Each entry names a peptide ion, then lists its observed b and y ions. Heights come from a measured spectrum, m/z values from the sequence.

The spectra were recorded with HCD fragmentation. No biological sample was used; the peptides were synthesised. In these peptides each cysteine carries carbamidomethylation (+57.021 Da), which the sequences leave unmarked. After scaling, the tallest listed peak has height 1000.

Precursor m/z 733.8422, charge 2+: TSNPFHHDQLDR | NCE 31
```text
mass=175.1190;height=470 y1+
mass=189.0870;height=83 b2+
mass=290.1459;height=65 y2+
mass=303.1299;height=95 b3+
mass=392.1908;height=62 y6++
mass=400.1827;height=79 b4+
mass=403.2299;height=42 y3+
mass=460.7203;height=430 y7++
mass=531.2885;height=445 y4+
mass=534.2545;height=87 y8++
mass=547.2511;height=50 b5+
mass=582.7809;height=1000 y9++
mass=639.8024;height=307 y10++
mass=646.3155;height=348 y5+
mass=683.3184;height=85 y11++
mass=684.3100;height=124 b6+
mass=783.3744;height=885 y6+
mass=821.3689;height=53 b7+
mass=920.4333;height=640 y7+
mass=936.3959;height=106 b8+
mass=1064.4545;height=28 b9+
mass=1067.5017;height=203 y8+
mass=1164.5544;height=370 y9+
mass=1278.5974;height=33 y10+
mass=1292.5654;height=93 b11+
```

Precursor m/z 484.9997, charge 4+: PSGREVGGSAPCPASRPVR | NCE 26
```text
mass=175.1190;height=39 y1+
mass=185.0921;height=42 b2+
mass=186.1237;height=6 y3++
mass=264.1323;height=26 b5++
mass=313.6665;height=49 b6++
mass=342.1772;height=19 b7++
mass=347.1870;height=193 y9+++
mass=370.6879;height=17 b8++
mass=370.8661;height=23 y10+++
mass=371.2401;height=7 y3+
mass=391.7352;height=38 y7++
mass=414.2039;height=63 b9++
mass=449.7225;height=147 b10++
mass=471.7505;height=36 y8++
mass=498.2489;height=13 b11++
mass=520.2769;height=601 y9++
mass=527.2573;height=9 b5+
mass=555.7955;height=57 y10++
mass=578.2642;height=14 b12++
mass=584.9689;height=263 y17+++
mass=599.3115;height=41 y11++
mass=613.9796;height=1000 y18+++
mass=626.3256;height=32 b6+
mass=627.8222;height=51 y12++
mass=656.3329;height=114 y13++
mass=662.3091;height=13 b14++
mass=683.3471;height=18 b7+
mass=740.3686;height=20 b8+
mass=827.4006;height=18 b9+
mass=898.4377;height=38 b10+
```

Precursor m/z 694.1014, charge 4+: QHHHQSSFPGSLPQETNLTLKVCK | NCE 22
```text
mass=147.1128;height=31 y1+
mass=266.1248;height=29 b2+
mass=307.1435;height=36 y2+
mass=334.6542;height=31 b5++
mass=378.1702;height=35 b6++
mass=406.2119;height=25 y3+
mass=421.6862;height=84 b7++
mass=477.5939;height=96 y12+++
mass=495.2205;height=288 b8++
mass=534.3068;height=22 y4+
mass=538.8102;height=31 y9++
mass=543.7468;height=51 b9++
mass=595.6573;height=699 y16+++
mass=638.2944;height=20 b17+++
mass=644.6802;height=106 y17+++
mass=647.3909;height=30 y5+
mass=672.3156;height=149 b12++
mass=675.9890;height=33 b18+++
mass=715.8872;height=627 y12++
mass=748.4386;height=91 y6+
mass=772.4293;height=39 y13++
mass=784.8713;height=21 b14++
mass=791.0740;height=48 y21+++
mass=836.7603;height=79 y22+++
mass=842.3652;height=29 b7+
mass=844.4560;height=135 y15++
mass=849.3926;height=23 b15++
mass=882.4466;height=56 y23+++
mass=892.9824;height=1000 y16++
mass=966.5166;height=66 y17++
mass=975.5656;height=44 y8+
mass=989.4337;height=152 b8+
mass=1010.0326;height=27 y18++
mass=1053.5486;height=52 y19++
mass=1076.6133;height=29 y9+
mass=1205.6559;height=20 y10+
```

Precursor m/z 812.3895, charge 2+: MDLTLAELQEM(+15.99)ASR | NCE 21
```text
mass=175.1190;height=74 y1+
mass=247.0747;height=124 b2+
mass=262.1510;height=132 y2+
mass=333.1881;height=108 y3+
mass=360.1588;height=164 b3+
mass=461.2065;height=284 b4+
mass=480.2235;height=135 y4+
mass=525.7479;height=13 y9++
mass=574.2905;height=215 b5+
mass=582.2899;height=47 y10++
mass=609.2661;height=281 y5+
mass=632.8137;height=85 y11++
mass=645.3276;height=200 b6+
mass=689.3558;height=141 y12++
mass=737.3246;height=482 y6+
mass=746.8692;height=22 y13++
mass=774.3702;height=188 b7+
mass=850.4088;height=433 y7+
mass=887.4543;height=149 b8+
mass=979.4513;height=700 y8+
mass=1015.5129;height=81 b9+
mass=1050.4884;height=1000 y9+
mass=1144.5554;height=52 b10+
mass=1163.5725;height=356 y10+
mass=1264.6201;height=182 y11+
mass=1291.5908;height=40 b11+
mass=1362.6279;height=52 b12+
mass=1377.7042;height=21 y12+
mass=1449.6600;height=29 b13+
mass=1492.7312;height=14 y13+
```

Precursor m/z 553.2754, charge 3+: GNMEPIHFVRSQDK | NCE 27
```text
mass=147.1128;height=48 y1+
mass=172.0717;height=180 b2+
mass=303.1122;height=57 b3+
mass=366.7036;height=7 y6++
mass=432.1548;height=19 b4+
mass=440.2378;height=22 y7++
mass=508.7672;height=171 y8++
mass=565.3093;height=44 y9++
mass=591.2979;height=18 b10++
mass=613.8356;height=1000 y10++
mass=633.3315;height=10 y5+
mass=678.3569;height=221 y11++
mass=732.3999;height=15 y6+
mass=743.8772;height=374 y12++
mass=756.3566;height=17 b13++
mass=879.4683;height=47 y7+
mass=1016.5272;height=24 y8+
```

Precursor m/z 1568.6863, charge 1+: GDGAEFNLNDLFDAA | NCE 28
```text
mass=423.1874;height=56 y4+
mass=430.1569;height=135 b5+
mass=577.2253;height=185 b6+
mass=691.2682;height=289 b7+
mass=765.3414;height=229 y7+
mass=804.3522;height=1000 b8+
mass=878.4254;height=244 y8+
mass=918.3952;height=411 b9+
mass=992.4683;height=275 y9+
mass=1033.4221;height=931 b10+
mass=1139.5367;height=262 y10+
mass=1146.5062;height=823 b11+
mass=1293.5746;height=782 b12+
mass=1396.6379;height=122 y13+
mass=1408.6016;height=940 b13+
mass=1479.6387;height=656 b14+
```

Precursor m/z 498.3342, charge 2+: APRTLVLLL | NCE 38
```text
mass=132.1019;height=189 y1+
mass=245.1860;height=159 y2+
mass=270.1686;height=6 b5++
mass=319.7029;height=10 b6++
mass=325.1983;height=29 b3+
mass=376.2449;height=6 b7++
mass=426.2459;height=26 b4+
mass=539.3300;height=195 b5+
mass=638.3984;height=855 b6+
mass=751.4825;height=1000 b7+
mass=864.5665;height=113 b8+
```

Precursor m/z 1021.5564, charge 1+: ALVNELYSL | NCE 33
```text
mass=132.1019;height=21 y1+
mass=185.1284;height=625 b2+
mass=219.1339;height=129 y2+
mass=284.1969;height=300 b3+
mass=382.1973;height=72 y3+
mass=398.2398;height=267 b4+
mass=495.2813;height=17 y4+
mass=527.2824;height=1000 b5+
mass=640.3665;height=163 b6+
mass=803.4298;height=29 b7+
mass=890.4618;height=15 b8+
```

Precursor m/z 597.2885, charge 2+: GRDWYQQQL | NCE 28
```text
mass=132.1019;height=132 y1+
mass=214.1299;height=47 b2+
mass=260.1605;height=152 y2+
mass=329.1568;height=109 b3+
mass=339.6534;height=28 b5++
mass=403.6826;height=198 b6++
mass=467.7119;height=195 b7++
mass=515.2361;height=202 b4+
mass=531.7412;height=105 b8++
mass=678.2994;height=742 b5+
mass=806.3580;height=1000 b6+
mass=934.4166;height=682 b7+
mass=1062.4752;height=167 b8+
```

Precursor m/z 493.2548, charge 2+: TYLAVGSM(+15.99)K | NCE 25
```text
mass=147.1128;height=5 y1+
mass=265.1183;height=673 b2+
mass=294.1482;height=17 y2+
mass=361.1993;height=50 y7++
mass=378.2024;height=213 b3+
mass=381.1802;height=31 y3+
mass=438.2017;height=238 y4+
mass=442.7310;height=28 y8++
mass=449.2395;height=113 b4+
mass=537.2701;height=287 y5+
mass=548.3079;height=21 b5+
mass=605.3293;height=12 b6+
mass=608.3073;height=573 y6+
mass=721.3913;height=1000 y7+
mass=839.3968;height=5 b8+
mass=884.4546;height=31 y8+
```

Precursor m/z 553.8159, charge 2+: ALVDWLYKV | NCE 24
```text
mass=118.0863;height=82 y1+
mass=185.1284;height=553 b2+
mass=246.1812;height=177 y2+
mass=284.1969;height=113 b3+
mass=354.7076;height=8 y5++
mass=399.2238;height=57 b4+
mass=409.2445;height=142 y3+
mass=461.7553;height=105 y7++
mass=518.2973;height=36 y8++
mass=522.3286;height=76 y4+
mass=585.3031;height=61 b5+
mass=698.3872;height=110 b6+
mass=708.4079;height=144 y5+
mass=823.4349;height=518 y6+
mass=861.4505;height=176 b7+
mass=922.5033;height=1000 y7+
mass=1035.5874;height=29 y8+
```

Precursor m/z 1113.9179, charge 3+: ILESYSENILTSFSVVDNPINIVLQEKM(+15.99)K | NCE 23
```text
mass=227.1754;height=571 b2+
mass=356.2180;height=285 b3+
mass=443.2500;height=123 b4+
mass=606.3134;height=108 b5+
mass=779.4189;height=112 y13++
mass=792.4284;height=95 y6+
mass=822.3880;height=110 b7+
mass=828.9531;height=131 y14++
mass=922.0033;height=110 y16++
mass=936.4309;height=150 b8+
mass=995.5375;height=175 y17++
mass=1049.5150;height=347 b9+
mass=1089.5774;height=900 y19++
mass=1118.6238;height=121 y9+
mass=1146.1194;height=1000 y20++
mass=1202.6615;height=214 y21++
mass=1259.6829;height=375 y22++
mass=1324.2042;height=248 y23++
mass=1367.7202;height=601 y24++
mass=1449.2518;height=188 y25++
mass=1492.7679;height=421 y26++
mass=1557.2892;height=385 y27++
```

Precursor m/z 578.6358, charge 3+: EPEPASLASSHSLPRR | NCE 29
```text
mass=175.1190;height=46 y1+
mass=214.6400;height=3 y3++
mass=227.1026;height=141 b2+
mass=314.6981;height=5 y5++
mass=356.1452;height=6 b3+
mass=383.2275;height=6 y6++
mass=426.7436;height=22 y7++
mass=428.2728;height=12 y3+
mass=470.2596;height=132 y8++
mass=505.7781;height=459 y9++
mass=562.3202;height=329 y10++
mass=605.8362;height=791 y11++
mass=628.3889;height=7 y5+
mass=641.3547;height=371 y12++
mass=689.8811;height=1000 y13++
mass=754.4024;height=217 y14++
mass=802.9288;height=6 y15++
```

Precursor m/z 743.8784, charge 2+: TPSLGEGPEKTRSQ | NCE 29
```text
mass=147.0764;height=21 y1+
mass=199.1077;height=289 b2+
mass=234.1084;height=30 y2+
mass=286.1397;height=249 b3+
mass=390.2096;height=106 y3+
mass=399.2238;height=151 b4+
mass=423.2274;height=21 y7++
mass=451.7382;height=115 y8++
mass=456.2453;height=80 b5+
mass=491.2572;height=214 y4+
mass=516.2595;height=52 y9++
mass=544.7702;height=274 y10++
mass=549.2773;height=28 b11++
mass=585.2878;height=242 b6+
mass=601.3122;height=365 y11++
mass=619.3522;height=167 y5+
mass=627.3279;height=140 b12++
mass=642.3093;height=82 b7+
mass=644.8282;height=678 y12++
mass=670.8439;height=115 b13++
mass=693.3546;height=1000 y13++
mass=748.3948;height=21 y6+
mass=845.4476;height=324 y7+
mass=868.4047;height=55 b9+
mass=902.4690;height=776 y8+
mass=996.4996;height=35 b10+
mass=1031.5116;height=193 y9+
mass=1088.5331;height=798 y10+
mass=1097.5474;height=11 b11+
mass=1201.6172;height=133 y11+
mass=1288.6492;height=271 y12+
mass=1385.7019;height=13 y13+
```